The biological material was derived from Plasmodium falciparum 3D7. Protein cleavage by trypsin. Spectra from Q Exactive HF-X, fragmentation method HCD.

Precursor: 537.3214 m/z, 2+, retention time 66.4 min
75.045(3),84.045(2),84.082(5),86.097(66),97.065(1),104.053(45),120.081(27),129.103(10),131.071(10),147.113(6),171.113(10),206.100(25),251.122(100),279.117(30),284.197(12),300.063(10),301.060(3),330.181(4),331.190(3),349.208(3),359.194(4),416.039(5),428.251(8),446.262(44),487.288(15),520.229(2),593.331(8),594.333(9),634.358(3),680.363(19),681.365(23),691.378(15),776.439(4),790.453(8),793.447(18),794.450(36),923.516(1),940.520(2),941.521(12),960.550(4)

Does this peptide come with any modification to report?
Modifications to report: none.

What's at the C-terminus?
Lysine, i.e. K.

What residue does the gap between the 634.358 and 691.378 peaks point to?
For a gap of 57.020, the match is glycine (G), with residue mass 57.021.

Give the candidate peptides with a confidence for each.
1. IGLVGFPSVGK	0.99

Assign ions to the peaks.
imm(L/I): 86.097
imm(F): 120.081
y5: 487.288
y7: 691.378
b3: 284.197
b2: 171.113
y1-H2O: 129.103
y8: 790.453
y1: 147.113
imm(K-NH3): 84.082
y10: 960.550
y6: 634.358
Probably co-isolated: MFLSFPTTK [z=2] - b2 279.117, y3 349.208, y4 446.262, y5 593.331, y6 680.363, y7 793.447, y8 940.520